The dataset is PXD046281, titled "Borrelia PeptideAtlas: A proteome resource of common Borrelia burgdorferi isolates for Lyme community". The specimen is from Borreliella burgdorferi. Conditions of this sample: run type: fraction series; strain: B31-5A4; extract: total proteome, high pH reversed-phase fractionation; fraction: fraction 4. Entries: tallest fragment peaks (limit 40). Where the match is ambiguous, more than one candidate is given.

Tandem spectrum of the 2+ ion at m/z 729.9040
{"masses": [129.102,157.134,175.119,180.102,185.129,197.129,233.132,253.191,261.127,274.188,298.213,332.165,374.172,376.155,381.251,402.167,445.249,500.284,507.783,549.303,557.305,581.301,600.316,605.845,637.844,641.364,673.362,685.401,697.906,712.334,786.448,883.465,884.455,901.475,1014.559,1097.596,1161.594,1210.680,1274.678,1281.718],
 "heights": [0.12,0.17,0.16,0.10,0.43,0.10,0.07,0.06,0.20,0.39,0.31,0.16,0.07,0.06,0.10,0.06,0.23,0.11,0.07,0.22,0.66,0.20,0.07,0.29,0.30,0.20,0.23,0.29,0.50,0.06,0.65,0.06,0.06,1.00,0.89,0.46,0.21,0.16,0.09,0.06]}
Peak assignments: 175.119 y(1); 274.188 y(2); 500.284 y(4); 557.305 y(5); 685.401 y(6); 786.448 y(7); 901.475 y(8); 1014.559 y(9); 507.783 y(9) 2+; 1161.594 y(10); 581.301 y(10) 2+; 1274.678 y(11); 637.844 y(11) 2+; 185.129 b(2); 298.213 b(3); 445.249 b(4); 673.362 b(6); 883.465 y(8)-H2O; 884.455 y(8)-NH3; 1097.596 y(10)-CH4SO; 549.303 y(10)-CH4SO 2+; 1210.680 y(11)-CH4SO; 605.845 y(11)-CH4SO 2+; 1281.718 y(12)-CH4SO; 381.251 b(4)-CH4SO; 157.134 a(2); 697.906 p-CH4SO 2+; 233.132 int. LM[Oxidation]-CO; 261.127 int. LM[Oxidation]; 332.165 int. ALM[Oxidation]; 376.155 int. M[Oxidation]ID
Plausible peptides:
* IALM[Oxidation]IDTKGPEVR	99%
Modifications: oxidation on M4; Chemical formula: C63H111N17O20S; Monoisotopic mass: 1457.7912 Da; Error: +1.5 ppm; Matched intensity: 91%; Bond coverage: 10 of 12; Neutral mass: 1457.793 Da